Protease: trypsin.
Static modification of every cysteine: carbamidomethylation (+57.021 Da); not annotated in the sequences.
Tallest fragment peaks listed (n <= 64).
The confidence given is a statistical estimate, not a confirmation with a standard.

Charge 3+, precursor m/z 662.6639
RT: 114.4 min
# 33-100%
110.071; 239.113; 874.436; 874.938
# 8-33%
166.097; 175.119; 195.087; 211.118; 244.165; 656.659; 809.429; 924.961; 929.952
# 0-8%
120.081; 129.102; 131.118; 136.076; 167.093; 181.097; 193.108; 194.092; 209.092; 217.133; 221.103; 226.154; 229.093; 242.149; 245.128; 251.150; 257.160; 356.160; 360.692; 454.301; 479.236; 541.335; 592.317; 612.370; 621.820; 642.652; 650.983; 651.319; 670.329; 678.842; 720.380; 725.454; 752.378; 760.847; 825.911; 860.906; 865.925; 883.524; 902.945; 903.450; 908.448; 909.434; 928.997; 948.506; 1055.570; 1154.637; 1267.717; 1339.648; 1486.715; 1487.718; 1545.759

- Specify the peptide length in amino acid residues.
  A total of 15 residues.

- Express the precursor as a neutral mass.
  First m/z − 1.00728, then × 3: 1984.970 Da.

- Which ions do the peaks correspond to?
  m/z 175.12: y1 +R
m/z 809.43: y6
m/z 621.82: y9++ +NYR
m/z 678.84: y10++ +N
m/z 752.38: y11++ +F
m/z 825.91: y12++ +F
m/z 874.44: y13++ +P
m/z 924.96: y14++ +T
m/z 239.11: b2 +HT
m/z 257.16: y2-NH3
m/z 948.51: y7-NH3
m/z 1339.65: y10-NH3
m/z 670.33: y10-NH3++
m/z 1486.72: y11-NH3
m/z 865.93: y13-NH3++
m/z 221.10: b2-H2O
m/z 211.12: a2
m/z 656.66: prec-H2O+++
m/z 217.13: internal-PF-CO
m/z 229.09: internal-NN
m/z 245.13: internal-PF
m/z 110.07: imm H
m/z 120.08: imm F
m/z 136.08: imm Y
m/z 874.94: y13++ isotope
m/z 1487.72: y11-NH3 isotope

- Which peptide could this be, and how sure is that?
  HTPFFNNYRPQFYVR, 99%